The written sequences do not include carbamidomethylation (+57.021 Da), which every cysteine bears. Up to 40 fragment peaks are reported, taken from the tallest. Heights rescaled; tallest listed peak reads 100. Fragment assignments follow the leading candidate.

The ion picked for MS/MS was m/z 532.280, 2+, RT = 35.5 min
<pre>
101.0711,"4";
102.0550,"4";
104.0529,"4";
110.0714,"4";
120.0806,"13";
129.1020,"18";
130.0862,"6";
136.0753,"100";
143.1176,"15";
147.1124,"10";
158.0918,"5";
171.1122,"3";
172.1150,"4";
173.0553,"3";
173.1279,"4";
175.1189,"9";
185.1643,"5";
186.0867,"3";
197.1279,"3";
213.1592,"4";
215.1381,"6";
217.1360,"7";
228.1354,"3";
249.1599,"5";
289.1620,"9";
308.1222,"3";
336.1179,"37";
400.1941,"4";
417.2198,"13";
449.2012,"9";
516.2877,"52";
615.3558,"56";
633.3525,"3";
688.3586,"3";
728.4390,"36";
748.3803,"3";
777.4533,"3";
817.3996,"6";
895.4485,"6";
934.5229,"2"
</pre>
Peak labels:
101.07 immonium Q
136.08 immonium Y
158.09 y1-NH3
173.06 b2
175.12 y1
185.16 internal-LV-CO
186.09 internal-QG
213.16 internal-LV
228.14 internal-VQ
289.16 y3
308.12 a3
336.12 b3
400.19 y4-NH3
417.22 y4
449.20 b4
516.29 y5
615.36 y6
728.44 y7
Shortlist:
1. DGYLVVQGGR, probability 99%
Backbone bonds with an ion: 7 of 9; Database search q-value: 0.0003; Residues the ladder does not order: D1-G2

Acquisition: Proteins were cut into peptides with trypsin. Fragmentation by HCD; spectra measured on Q Exactive.